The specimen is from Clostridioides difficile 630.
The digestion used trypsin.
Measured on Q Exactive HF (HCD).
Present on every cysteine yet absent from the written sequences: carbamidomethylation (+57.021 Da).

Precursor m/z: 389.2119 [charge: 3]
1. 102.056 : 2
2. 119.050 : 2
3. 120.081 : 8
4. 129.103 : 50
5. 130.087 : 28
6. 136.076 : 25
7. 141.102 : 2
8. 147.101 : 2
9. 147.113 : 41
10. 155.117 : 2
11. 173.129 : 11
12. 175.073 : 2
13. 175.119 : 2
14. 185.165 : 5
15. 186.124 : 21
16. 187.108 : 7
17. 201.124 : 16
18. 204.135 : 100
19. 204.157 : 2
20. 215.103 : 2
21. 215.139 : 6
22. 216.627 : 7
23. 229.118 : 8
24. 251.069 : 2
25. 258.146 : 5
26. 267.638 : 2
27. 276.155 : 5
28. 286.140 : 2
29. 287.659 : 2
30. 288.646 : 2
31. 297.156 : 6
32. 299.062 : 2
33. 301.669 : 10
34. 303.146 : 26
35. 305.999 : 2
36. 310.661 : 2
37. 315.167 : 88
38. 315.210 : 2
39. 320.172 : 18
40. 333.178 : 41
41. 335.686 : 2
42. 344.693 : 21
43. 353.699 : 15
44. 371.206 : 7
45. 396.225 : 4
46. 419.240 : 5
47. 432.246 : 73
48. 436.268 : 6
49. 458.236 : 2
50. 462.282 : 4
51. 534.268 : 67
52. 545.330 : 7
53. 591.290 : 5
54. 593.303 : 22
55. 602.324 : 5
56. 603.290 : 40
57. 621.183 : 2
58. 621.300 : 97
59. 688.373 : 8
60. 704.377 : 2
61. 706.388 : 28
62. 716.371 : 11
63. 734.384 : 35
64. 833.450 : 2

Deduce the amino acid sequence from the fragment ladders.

The 3+ precursor at m/z 389.2119 corresponds to a neutral mass of 1164.614 Da.

Starting from water plus a proton (19.018), the y series reads from the C-terminus:
y1 147.113: +128.095 = K
y2 204.135: +57.022 = G
y3 333.178: +129.043 = E
y4 432.246: +99.068 = V
y5 545.330: +113.084 = L/I
End of the y ladder to MH+: 620.29 = unidentified residues

b fragments, read from the N-terminus, starting with one proton (1.007):
b2 320.172: +319.165 = maybe R + Y; order not shown
b3 419.240: +99.068 = V
b4 534.268: +115.028 = D
b5 621.300: +87.032 = S
b6 734.384: +113.084 = L/I
b7 833.450: +99.066 = V
Taking water and the last b ion from MH+ leaves 314.16 = maybe K + W; order not shown

That gives [gap 319.165]VDSLVEGK; these steps do not settle the rest. L stands for leucine or isoleucine, which have the same mass.

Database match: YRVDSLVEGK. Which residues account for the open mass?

YR accounts for the 319.165 gap (calc. 319.164).
The whole peptide comes to 1164.614 Da, against 1164.614 measured.

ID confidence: confident, 99%
What each peak is: 147.113 -> y1, 204.135 -> y2, 333.178 -> y3, 432.246 -> y4, 216.627 -> y4(2+), 545.330 -> y5, 320.172 -> b2, 419.240 -> b3, 534.268 -> b4, 267.638 -> b4(2+), 621.300 -> b5, 734.384 -> b6, 833.450 -> b7, 129.103 -> y1-H2O, 130.087 -> y1-NH3, 186.124 -> y2-H2O, 187.108 -> y2-NH3, 315.167 -> y3-H2O, 303.146 -> b2-NH3, 603.290 -> b5-H2O, 716.371 -> b6-H2O, 593.303 -> a5, 706.388 -> a6, 173.129 -> int SL-CO, 201.124 -> int SL, 215.103 -> int VD, 229.118 -> int VE, 286.140 -> int VEG, 371.206 -> int RVD, 458.236 -> int RVDS, 102.056 -> imm(E), 136.076 -> imm(Y)